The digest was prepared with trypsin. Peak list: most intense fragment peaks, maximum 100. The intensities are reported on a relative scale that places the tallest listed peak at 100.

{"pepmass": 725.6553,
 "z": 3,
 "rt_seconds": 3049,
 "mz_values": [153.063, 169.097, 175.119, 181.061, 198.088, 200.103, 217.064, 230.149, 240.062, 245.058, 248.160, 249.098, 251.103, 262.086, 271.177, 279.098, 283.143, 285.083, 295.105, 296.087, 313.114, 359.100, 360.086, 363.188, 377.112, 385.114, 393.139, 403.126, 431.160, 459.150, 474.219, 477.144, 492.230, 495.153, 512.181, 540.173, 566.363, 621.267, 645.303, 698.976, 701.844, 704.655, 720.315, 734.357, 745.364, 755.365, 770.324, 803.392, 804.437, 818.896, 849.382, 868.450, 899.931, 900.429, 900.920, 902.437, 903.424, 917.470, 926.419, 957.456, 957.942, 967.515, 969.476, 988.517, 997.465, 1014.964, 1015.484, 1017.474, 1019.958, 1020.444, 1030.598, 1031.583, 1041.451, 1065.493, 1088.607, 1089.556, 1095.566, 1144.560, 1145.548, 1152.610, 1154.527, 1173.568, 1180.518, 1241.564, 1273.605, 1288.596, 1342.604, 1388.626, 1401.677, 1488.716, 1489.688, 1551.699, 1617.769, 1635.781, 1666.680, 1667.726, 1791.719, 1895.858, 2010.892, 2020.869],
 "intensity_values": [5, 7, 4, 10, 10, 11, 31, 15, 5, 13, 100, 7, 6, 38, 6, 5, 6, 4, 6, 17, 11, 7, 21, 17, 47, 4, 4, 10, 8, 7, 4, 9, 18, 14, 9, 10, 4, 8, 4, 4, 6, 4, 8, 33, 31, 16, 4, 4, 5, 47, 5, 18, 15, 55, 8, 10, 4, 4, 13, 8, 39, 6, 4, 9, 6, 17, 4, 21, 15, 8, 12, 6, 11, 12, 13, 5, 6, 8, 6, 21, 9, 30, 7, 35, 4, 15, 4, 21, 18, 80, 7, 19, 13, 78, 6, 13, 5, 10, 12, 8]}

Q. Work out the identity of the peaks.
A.
169.097 internal-PA
198.088 b2-CH4SO
230.149 y2-H2O
245.058 b2-NH3
248.160 y2
251.103 internal-DY-CO
262.086 b2
279.098 internal-DY
313.114 b3-CH4SO
359.100 b3-H2O
360.086 b3-NH3
363.188 y3
377.112 b3
393.139 internal-NDY
474.219 y4-H2O
492.230 y4
512.181 a4
540.173 b4
621.267 y5
734.357 y6
849.382 y7
899.931 y15^2+
1017.474 y9
1173.568 y10
1288.596 y11
1401.677 y12
1488.716 y13
1617.769 y14-H2O
1635.781 y14
1895.858 y16-H2O
2010.892 y17-NH3

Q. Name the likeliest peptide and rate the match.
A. M(+15.99)NDYFSLDRPADIEEDTK (confidence 99%)

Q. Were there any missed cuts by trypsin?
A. None present.